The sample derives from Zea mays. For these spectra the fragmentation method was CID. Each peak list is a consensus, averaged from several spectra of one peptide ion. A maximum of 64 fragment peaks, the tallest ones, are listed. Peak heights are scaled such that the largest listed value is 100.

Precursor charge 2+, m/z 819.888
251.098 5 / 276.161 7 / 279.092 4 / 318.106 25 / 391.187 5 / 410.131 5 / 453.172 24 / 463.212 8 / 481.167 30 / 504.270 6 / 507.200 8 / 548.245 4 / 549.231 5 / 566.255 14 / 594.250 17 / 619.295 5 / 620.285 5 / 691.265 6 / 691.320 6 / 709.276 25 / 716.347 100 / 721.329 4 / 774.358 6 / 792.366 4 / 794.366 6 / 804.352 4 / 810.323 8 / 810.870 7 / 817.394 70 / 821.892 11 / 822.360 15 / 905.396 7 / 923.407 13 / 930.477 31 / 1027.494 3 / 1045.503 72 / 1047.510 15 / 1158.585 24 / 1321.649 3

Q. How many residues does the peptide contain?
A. Length: 14 residues.

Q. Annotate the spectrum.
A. 276.161: y2 +TR; 391.187: y3 +D; 504.270: y4 +I; 619.295: y5 +D; 716.347: y6 +P; 817.394: y7 +T; 930.477: y8 +L; 1045.503: y9 +D; 1158.585: y10 +I; 1321.649: y11 +Y; 318.106: b3 +AMD; 481.167: b4 +Y; 594.250: b5 +I; 709.276: b6 +D; 822.360: b7 +L; 923.407: b8 +T; 1027.494: y9-H2O; 691.265: b6-H2O; 804.352: b7-H2O; 905.396: b8-H2O; 453.172: a4; 566.255: a5; 794.366: a7; 810.870: precursor-H2O²⁺; 251.098: internal DY-CO; 279.092: internal DY; 410.131: internal MDY; 507.200: internal DYID

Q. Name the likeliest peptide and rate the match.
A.
1) AMDYIDLTPDIDTR | 99%

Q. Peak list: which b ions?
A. b3, b4, b5, b6, b7 and b8.

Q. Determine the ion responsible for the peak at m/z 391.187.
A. Peak m/z 391.187 -> y3: the last 3 residues (DTR), charge 1+.